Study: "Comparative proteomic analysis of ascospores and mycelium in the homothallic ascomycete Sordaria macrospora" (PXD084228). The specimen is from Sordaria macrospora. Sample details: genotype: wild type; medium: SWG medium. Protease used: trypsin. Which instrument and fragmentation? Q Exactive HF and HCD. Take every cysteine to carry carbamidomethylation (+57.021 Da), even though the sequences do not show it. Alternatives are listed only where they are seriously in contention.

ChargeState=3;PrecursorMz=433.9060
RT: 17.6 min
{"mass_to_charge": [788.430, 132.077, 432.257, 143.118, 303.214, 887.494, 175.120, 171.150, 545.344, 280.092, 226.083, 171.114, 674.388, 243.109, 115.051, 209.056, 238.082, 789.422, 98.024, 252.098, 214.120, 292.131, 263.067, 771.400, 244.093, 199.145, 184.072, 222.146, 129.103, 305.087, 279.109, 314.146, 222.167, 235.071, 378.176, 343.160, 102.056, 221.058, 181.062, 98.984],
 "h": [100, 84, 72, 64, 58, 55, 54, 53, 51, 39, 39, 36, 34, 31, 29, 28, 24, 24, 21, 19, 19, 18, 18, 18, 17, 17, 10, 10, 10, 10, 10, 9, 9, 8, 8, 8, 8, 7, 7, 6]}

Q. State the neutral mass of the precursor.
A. By the relation M = (m/z − 1.00728) × 3, M is 1298.696 Da.

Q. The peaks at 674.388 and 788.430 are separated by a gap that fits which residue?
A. It works out to 114.042, which fits asparagine (N) (residue mass 114.043).

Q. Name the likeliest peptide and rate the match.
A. NQAVVNEIEKR (confidence 99%)

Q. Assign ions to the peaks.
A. 788.430 (y6+), 432.257 (y3+), 143.118 (internal AV-CO), 303.214 (y2+), 887.494 (y7+), 175.120 (y1+), 171.150 (internal VV-CO), 545.344 (y4+), 226.083 (b2-NH3+), 171.114 (internal AV), 674.388 (y5+), 243.109 (b2+), 214.120 (internal VN), 771.400 (y6-NH3+), 244.093 (internal NE), 199.145 (internal VV), 314.146 (b3+), 343.160 (internal VNE), 102.056 (immonium E)